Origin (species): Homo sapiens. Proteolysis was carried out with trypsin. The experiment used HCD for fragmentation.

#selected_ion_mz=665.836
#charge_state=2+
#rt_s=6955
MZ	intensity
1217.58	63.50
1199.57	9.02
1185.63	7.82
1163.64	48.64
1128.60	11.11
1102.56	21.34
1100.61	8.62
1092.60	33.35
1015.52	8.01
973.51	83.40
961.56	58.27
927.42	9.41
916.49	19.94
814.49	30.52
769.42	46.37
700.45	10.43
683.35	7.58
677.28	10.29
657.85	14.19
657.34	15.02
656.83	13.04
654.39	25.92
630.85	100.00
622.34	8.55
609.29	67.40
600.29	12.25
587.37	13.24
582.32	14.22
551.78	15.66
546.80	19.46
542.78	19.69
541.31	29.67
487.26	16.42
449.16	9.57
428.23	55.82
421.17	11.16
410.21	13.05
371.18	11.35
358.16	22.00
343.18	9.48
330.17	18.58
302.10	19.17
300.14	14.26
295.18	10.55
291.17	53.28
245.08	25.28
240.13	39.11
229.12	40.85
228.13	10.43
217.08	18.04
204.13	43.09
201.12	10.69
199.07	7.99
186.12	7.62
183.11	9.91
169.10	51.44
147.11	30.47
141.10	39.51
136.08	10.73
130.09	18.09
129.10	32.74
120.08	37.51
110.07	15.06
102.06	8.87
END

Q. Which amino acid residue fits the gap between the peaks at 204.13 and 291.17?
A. A difference of 87.04 is observed; it matches serine (S), residue mass 87.03.

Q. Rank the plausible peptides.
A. IN(deam)EGFDLLHSGK
Probability: 99%

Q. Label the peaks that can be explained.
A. 102.06 is E immonium; 110.07 is H immonium; 120.08 is F immonium; 129.10 is y1-H2O; 130.09 is y1-NH3; 147.11 is y1; 186.12 is y2-H2O; 201.12 is a2; 204.13 is y2; 217.08 is N(deam)E-CO internal; 229.12 is b2; 245.08 is N(deam)E internal; 291.17 is y3; 302.10 is N(deam)EG internal; 330.17 is a3; 358.16 is b3; 410.21 is y4-H2O; 428.23 is y4; 449.16 is N(deam)EGF internal; 487.26 is y9++; 541.31 is y5; 542.78 is y10-H2O++; 551.78 is y10++; 600.29 is y11-H2O++; 609.29 is y11++; 654.39 is y6; 656.83 is p-H2O++; 657.34 is p-H2O++ 13C; 677.28 is b6; 769.42 is y7; 916.49 is y8; 973.51 is y9; 1102.56 is y10; 1199.57 is y11-H2O; 1217.58 is y11

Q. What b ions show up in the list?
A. b2, b3 and b6.

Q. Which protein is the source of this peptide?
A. Alcohol dehydrogenase 1A (ADH1A, P07327), residues 356 to 367 (other genes whose proteins hold it: 1).

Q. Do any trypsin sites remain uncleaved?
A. Missed cleavages: none.